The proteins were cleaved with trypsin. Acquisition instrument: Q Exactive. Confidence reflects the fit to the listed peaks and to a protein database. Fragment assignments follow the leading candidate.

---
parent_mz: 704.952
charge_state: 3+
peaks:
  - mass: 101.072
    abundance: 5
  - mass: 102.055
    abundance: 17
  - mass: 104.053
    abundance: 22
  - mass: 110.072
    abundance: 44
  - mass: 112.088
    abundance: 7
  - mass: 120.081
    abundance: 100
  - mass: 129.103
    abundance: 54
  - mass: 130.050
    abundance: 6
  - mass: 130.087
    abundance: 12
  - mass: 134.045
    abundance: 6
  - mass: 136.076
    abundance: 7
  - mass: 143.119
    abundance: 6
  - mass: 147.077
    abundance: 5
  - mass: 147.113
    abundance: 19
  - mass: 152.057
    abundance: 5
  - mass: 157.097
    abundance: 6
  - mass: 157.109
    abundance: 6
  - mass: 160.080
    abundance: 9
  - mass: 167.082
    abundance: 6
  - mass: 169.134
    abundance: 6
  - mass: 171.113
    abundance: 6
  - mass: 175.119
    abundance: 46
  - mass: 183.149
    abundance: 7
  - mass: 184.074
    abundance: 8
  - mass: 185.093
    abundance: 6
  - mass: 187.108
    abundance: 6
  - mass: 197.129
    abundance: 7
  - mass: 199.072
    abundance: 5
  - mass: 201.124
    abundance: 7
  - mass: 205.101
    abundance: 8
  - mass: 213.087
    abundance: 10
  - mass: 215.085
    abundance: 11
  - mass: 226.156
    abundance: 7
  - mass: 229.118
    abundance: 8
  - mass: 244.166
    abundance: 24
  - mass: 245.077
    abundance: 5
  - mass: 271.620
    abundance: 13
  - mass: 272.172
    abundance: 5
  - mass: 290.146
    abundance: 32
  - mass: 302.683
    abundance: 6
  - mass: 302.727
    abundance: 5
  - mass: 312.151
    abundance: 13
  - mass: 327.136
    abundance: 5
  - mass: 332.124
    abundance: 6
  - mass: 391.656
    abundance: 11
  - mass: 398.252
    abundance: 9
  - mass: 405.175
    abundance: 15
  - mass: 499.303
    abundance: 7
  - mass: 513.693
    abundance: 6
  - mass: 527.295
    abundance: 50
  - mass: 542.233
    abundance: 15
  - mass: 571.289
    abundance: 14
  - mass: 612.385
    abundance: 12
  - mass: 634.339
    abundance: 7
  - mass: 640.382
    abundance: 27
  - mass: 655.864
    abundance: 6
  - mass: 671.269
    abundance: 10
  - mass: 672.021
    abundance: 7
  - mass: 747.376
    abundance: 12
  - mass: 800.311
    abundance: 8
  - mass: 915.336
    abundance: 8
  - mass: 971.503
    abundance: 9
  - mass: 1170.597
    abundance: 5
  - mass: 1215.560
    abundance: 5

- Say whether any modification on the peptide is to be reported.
  Yes, this peptide carries phosphorylation on S8.

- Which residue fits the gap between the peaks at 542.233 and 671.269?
  The gap comes to 129.036. The residue that fits is glutamate (E), residue mass 129.043.

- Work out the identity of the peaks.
  175.119 y1+
290.146 y2+
405.175 y3+
542.233 y4+
271.620 y4++
671.269 y5+
800.311 y6+
915.336 y7+
398.252 b4+
527.295 b5+
640.382 b6+
157.109 y1-H2O+
327.136 y5-H2O++
391.656 y6-H2O++
513.693 y8-H2O++
971.503 b9-H3PO4+
1215.560 b11-H3PO4+
499.303 a5+
612.385 a6+
143.119 internal-GL-CO
171.113 internal-GL
245.077 internal-DE
102.055 immonium E
110.072 immonium H
112.088 immonium R-NH3
120.081 immonium F

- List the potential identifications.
  RGLAEIFS(ph)DEDEEHDDR
ID confidence: 99%
Alternative assignments: none